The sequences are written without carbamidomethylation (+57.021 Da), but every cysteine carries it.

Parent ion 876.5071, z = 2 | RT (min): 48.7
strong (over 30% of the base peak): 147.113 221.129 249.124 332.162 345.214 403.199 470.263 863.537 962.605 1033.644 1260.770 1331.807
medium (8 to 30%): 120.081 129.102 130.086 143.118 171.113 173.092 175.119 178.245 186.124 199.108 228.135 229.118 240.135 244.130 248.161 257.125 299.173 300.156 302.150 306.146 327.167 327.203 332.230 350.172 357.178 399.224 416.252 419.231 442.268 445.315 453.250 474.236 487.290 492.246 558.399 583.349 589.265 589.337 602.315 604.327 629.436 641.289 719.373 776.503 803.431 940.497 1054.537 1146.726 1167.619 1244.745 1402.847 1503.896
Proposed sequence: TFTAANLAVSFALLGKK - 0.99
Modified residues: none
Theoretical neutral mass: 1750.9982 Da
Cleavages seen: 14 of 16
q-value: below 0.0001
Observed mass: 1751.000 Da
Residues whose order the peaks leave open: T1-F2, G15-K16
Fragment assignments: y10 1033.644; a2 221.129; b2 249.124; y9 962.605; y8 863.537; y12 1260.770; b3-H2O 332.162; y13 1331.807; b4-H2O 403.199; y1 147.113; y11 1146.726; y1-H2O 129.102; y3 332.230; y4 445.315; b3 350.172; y14 1402.847; y5 558.399; int(TA) 173.092; y15 1503.896; int(GK) 186.124; y6 629.436; int(TAA) 244.130; b5-H2O 474.236; int(ANL) 299.173; int(SFA) 306.146; int(SFAL) 419.231; y1-NH3 130.086; y7 776.503; b6-NH3 589.265; b7 719.373; b5 492.246; int(NL) 228.135; imm(F) 120.081; int(AAN) 257.125
Likely co-fragmented peptide: GIIDAILNHSIDAAPTK (2+), giving b2 171.113; y2 248.161; y3 345.214; b4 399.224; y4 416.252; b5 470.263; y5 487.290; b6 583.349; y6 602.315

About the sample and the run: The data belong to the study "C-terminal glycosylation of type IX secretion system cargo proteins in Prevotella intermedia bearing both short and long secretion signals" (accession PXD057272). Species of origin: Prevotella intermedia ATCC 25611 = DSM 20706. The sample: strain: ATCC 25611; medium: brain-heart infusion and tryptic soy broth with hemin, vitamin K and cysteine; time: 24 h growth. The protease here was trypsin. Acquisition was done on Orbitrap Fusion Lumos.